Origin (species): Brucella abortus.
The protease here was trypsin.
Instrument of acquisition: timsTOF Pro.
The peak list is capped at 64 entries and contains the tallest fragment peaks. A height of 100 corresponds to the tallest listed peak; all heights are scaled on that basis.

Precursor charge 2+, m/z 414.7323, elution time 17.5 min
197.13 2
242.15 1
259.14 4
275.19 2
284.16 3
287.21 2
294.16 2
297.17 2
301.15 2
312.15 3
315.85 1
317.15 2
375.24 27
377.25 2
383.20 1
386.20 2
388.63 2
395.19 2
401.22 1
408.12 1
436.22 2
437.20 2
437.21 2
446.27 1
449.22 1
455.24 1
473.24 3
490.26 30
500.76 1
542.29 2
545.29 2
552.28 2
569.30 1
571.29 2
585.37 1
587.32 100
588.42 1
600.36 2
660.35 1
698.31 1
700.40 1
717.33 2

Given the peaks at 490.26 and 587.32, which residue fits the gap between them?
A residue mass of 97.05, that of proline (P), matches the observed gap of 97.06.

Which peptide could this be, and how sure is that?
- QIPDVTR	secure, 99%

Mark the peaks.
[(587.32, "y5+"), (490.26, "y4+"), (375.24, "y3+"), (259.14, "y2-NH3+"), (312.15, "int. PDV"), (473.24, "y4-NH3+"), (294.16, "y5++"), (437.20, "b4-NH3+"), (436.22, "b4-H2O+"), (700.40, "y6+"), (242.15, "b2+"), (569.30, "y5-H2O+")]

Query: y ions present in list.
y3, y4, y5 and y6.

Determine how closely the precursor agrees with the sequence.
From the calculated m/z, 414.7323, an error of -0.1 ppm follows.